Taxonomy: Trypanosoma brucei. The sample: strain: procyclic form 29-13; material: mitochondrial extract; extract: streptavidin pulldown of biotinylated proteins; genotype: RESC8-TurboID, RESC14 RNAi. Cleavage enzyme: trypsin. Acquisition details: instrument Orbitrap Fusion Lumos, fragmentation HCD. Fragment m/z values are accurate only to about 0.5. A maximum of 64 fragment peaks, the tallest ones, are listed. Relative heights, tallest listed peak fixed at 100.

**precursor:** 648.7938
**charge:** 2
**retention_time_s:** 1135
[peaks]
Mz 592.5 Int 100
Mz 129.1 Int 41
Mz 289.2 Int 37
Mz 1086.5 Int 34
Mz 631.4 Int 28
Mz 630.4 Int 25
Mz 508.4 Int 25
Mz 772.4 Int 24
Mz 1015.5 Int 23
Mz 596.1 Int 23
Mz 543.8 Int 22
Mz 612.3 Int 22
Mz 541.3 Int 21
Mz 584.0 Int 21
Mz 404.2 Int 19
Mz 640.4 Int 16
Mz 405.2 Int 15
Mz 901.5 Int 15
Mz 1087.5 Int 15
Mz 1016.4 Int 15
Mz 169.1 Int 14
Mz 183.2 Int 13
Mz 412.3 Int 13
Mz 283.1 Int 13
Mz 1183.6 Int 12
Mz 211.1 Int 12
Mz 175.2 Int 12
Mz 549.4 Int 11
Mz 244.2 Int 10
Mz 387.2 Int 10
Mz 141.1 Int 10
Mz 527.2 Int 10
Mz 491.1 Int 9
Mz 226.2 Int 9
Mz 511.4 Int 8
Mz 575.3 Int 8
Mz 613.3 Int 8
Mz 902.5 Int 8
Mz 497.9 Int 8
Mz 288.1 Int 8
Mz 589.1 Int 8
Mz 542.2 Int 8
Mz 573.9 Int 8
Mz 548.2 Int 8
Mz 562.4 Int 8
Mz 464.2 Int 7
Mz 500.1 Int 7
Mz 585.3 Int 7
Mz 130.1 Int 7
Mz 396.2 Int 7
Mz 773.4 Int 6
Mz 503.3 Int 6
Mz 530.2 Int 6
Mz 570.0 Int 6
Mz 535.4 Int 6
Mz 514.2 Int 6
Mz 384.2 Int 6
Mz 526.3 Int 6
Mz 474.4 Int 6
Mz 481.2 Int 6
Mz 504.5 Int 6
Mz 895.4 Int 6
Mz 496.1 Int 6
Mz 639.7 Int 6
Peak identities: y1 175.2, y3 289.2, y4 404.2, y5 541.3, y6 612.3, y7 772.4, y8 901.5, y9 1015.5, y10 1086.5, y10++ 543.8, y11 1183.6, y11++ 592.5, b2 211.1, b4 396.2, a2 183.2, b5-NH3 or y9++ 508.4, y5 isotope 542.2, y6 isotope 613.3, y7 isotope 773.4, y8 isotope 902.5, y9 isotope 1016.4, y10 isotope 1087.5
Candidate peptides:
- LPANEC(+57.02)AHDGGR, very strong
Chemical formula: C51H81N19O19S
Calculated monoisotopic mass: 1295.5677 Da
Share of listed intensity explained: 51%
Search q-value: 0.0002
Protein: Nucleoside-diphosphate kinase (Tb10.6k15.3460, Q38AP0)
Protein positions: 1985-1996
Order not shown by the fragments: none